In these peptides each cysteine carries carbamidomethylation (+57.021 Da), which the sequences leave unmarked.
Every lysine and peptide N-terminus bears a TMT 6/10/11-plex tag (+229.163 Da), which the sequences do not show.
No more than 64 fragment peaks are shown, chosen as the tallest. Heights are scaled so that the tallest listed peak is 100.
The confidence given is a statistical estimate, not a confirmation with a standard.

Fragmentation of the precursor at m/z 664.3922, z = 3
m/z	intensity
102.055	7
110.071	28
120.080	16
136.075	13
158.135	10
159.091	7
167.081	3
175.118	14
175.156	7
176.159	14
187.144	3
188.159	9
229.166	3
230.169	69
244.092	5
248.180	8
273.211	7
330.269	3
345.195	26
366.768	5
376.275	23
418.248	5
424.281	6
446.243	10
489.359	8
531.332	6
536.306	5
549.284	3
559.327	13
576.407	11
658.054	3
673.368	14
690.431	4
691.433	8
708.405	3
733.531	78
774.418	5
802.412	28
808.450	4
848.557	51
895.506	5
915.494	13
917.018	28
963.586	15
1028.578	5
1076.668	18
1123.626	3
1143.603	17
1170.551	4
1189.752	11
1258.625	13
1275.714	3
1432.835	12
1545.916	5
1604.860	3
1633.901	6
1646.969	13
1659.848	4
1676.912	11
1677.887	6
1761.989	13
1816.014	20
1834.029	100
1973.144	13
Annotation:
  102.055 E immonium
  230.169 cleaved tag
  244.092 internal NE
  345.195 b1
  376.275 y1
  418.248 a2
  446.243 b2
  531.332 a3
  559.327 b3
  673.368 b4
  708.405 y8-17^2
  733.531 y2
  774.418 a5
  802.412 b5
  808.450 b10^2
  848.557 y3
  915.494 b6
  963.586 y4
  1028.578 b7
  1076.668 y5
  1143.603 b8
  1189.752 y6
  1258.625 b9
  1432.835 y8
  1545.916 y9
  1646.969 y10
Call: DTINEILDDKK (almost certain)
PTMs: only the fixed ones
Formula: C79[13C]12H154N17[15N]3O28
Monoisotopic mass: 1990.1555 Da
Organism: Nematostella vectensis
Precursor neutral mass: 1990.155 Da

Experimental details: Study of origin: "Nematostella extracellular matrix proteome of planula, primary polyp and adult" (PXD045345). The sample was taken from Nematostella vectensis. Experimental condition: material: decellularized mesoglea (extracellular matrix). Digestion of the proteins employed trypsin. Instrument: Q Exactive.